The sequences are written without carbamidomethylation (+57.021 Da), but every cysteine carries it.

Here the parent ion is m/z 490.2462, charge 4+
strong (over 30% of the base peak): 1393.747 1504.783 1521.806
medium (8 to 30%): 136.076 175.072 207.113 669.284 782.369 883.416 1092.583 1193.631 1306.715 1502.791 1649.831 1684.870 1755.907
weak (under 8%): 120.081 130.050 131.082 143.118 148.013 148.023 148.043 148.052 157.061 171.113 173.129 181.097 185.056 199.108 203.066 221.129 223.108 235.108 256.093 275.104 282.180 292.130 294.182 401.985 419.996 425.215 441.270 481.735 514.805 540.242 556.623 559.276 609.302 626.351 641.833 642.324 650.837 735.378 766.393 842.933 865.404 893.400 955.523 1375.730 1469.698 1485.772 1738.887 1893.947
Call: DSAYQSITHYR(+10.01)PVSASR(+10.01)
Est. probability: 0.99
Modifications: a heavy SILAC label on R11 and a heavy SILAC label on R17 | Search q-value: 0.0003 | Protein match: Emerin (EMD, P50402)
Peak identities:
136.076 Imm-Y
175.072 a2
185.056 b2-H2O
203.066 b2
207.113 int. AY-CO
235.108 int. AY
256.093 b3-H2O
292.130 int. YQ
626.351 y6
842.933 y14++
955.523 y8
1092.583 y9
1193.631 y10
1306.715 y11
1375.730 y12-H2O
1393.747 y12
1504.783 y13-NH3
1521.806 y13
1684.870 y14
1738.887 y15-NH3
1755.907 y15

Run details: Species: Homo sapiens. The study identifies proteins that interact with PD-1 in Jurkat T cells expressing Twin-Strep-tagged PD-1 after contact with SILAC heavy-labelled Raji B cells, expressing or lacking PD-L1, that present the superantigen SEE. Cells were analysed before stimulation and after 2 min of stimulation, in three independent replicates. Sample conditions: strain: Jurkat T cells with heavy-labelled Raji B cells; material: PD-1-OST affinity-purified complexes from cell lysate; extract: Strep-Tactin affinity purification. Digestion of the proteins employed trypsin. The experiment used Orbitrap Fusion Lumos as its mass spectrometer. The software merged each recognised isotope cluster into one peak at charge 1.